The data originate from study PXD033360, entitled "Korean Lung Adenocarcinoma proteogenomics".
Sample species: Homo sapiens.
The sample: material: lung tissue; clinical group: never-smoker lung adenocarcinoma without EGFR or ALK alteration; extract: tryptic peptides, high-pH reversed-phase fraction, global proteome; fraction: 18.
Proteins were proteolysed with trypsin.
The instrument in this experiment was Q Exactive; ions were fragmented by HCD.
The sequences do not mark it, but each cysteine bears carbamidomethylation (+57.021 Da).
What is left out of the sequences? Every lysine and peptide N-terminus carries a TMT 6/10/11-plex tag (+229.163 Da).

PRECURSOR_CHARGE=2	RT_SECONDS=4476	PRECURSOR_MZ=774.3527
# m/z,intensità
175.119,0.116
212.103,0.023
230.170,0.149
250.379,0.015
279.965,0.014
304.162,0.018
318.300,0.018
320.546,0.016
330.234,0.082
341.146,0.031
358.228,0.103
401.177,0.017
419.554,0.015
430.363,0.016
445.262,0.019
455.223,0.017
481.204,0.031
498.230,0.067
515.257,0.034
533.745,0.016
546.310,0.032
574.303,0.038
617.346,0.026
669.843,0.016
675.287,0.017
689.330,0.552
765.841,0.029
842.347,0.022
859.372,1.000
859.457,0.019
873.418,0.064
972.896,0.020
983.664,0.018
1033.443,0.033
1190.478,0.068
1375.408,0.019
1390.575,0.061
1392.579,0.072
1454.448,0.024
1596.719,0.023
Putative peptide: QSEDPSCPNER (confidence 99%)
Formula: C58[13C]4H99N18[15N]O25S | Precursor mass error: +1.5 ppm | Share of listed intensity explained: 85% | From protein: Anoctamin-6 (ANO6, Q4KMQ2) | Precursor neutral mass: 1546.691 Da | Residues the ladder does not order: P5-S6, P8-N9
Peak labels:
- y1, 175.12
- y2, 304.16
- y4, 515.26
- y5, 675.29
- y7, 859.37
- y10, 1190.48
- b1, 358.23
- b2, 445.26
- b3, 574.30
- b4, 689.33
- b6, 873.42
- b7, 1033.44
- y3-NH3, 401.18
- y4-NH3, 498.23
- y7-NH3, 842.35
- a1, 330.23
- a3, 546.31
- prec-NH3 2+, 765.84
- internal-PN, 212.10
- internal-PNE, 341.15
- intact tag, 230.17